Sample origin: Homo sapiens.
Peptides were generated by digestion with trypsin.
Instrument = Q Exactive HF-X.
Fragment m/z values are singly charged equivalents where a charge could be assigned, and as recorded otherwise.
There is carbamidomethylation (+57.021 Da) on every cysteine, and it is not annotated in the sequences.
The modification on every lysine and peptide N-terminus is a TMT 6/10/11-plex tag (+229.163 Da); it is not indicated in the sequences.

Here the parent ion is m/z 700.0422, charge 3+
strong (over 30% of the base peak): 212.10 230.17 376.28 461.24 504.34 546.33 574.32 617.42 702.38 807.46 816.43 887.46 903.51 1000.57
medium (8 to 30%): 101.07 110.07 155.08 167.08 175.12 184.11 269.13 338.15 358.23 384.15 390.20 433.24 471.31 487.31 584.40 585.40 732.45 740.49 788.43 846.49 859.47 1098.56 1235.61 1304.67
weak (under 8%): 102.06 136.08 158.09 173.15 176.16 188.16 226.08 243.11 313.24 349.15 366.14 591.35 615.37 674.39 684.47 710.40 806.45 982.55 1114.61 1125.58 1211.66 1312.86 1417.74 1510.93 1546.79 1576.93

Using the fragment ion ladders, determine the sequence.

In neutral form, the 3+ precursor at m/z 700.0422 has a mass of 2097.105 Da.

The y ions, taken from the C-terminus, build up from water plus a proton (19.018):
y1 376.28: +357.26 = K(+229.16)
y2 504.34: +128.06 = Q
y3 617.42: +113.08 = L/I
y4 732.45: +115.03 = D
y(n) 846.49: +114.04 = a gap consistent with N, or G + G
y(n) 903.51: +57.02 = G
y(n) 1000.57: +97.06 = P
y(n) 1114.61: +114.04 = N
y(n) 1211.66: +97.05 = P
The last y ion falls 886.45 short of MH+, which corresponds to a gap, not read here

Reading from the N-terminal end, the b series starts at a proton (1.007):
b1 390.20: +389.19 = C(+57.02) with the terminal +229.16
b2 461.24: +71.04 = A
b3 574.32: +113.08 = L/I
b4 702.38: +128.06 = Q
b5 816.43: +114.05 = N
b6 887.46: +71.03 = A
b8 1098.56: +211.10 = a gap, perhaps N + P

These steps get as far as CALQNAPNPG{114.04}DLQK, leaving the gaps open. Each L may be isoleucine.

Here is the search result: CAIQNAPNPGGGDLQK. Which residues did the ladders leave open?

- GG: calculated 114.043, observed 114.04
Whole peptide: calculated 2097.104 Da, measured 2097.105.

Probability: 99%
Explained peaks: immonium Q 101.07 | int(PG) 155.08 | int(PN-CO) 184.11 | int(PN) 212.10 | whole tag 230.17 | int(QN) 243.11 | int(NPG) 269.13 | y1 376.28 | int(PGGGD) 384.15 | b1 390.20 | a2 433.24 | b2 461.24 | y2-NH3 487.31 | y2 504.34 | a3 546.33 | b3 574.32 | y3 617.42 | a4 674.39 | b4 702.38 | y4 732.45 | a5 788.43 | b5 816.43 | y6 846.49 | a6 859.47 | b6 887.46 | y7 903.51 | y8-H2O 982.55 | y8 1000.57 | b8 1098.56 | y9 1114.61 | y10 1211.66 | b10-NH3 1235.61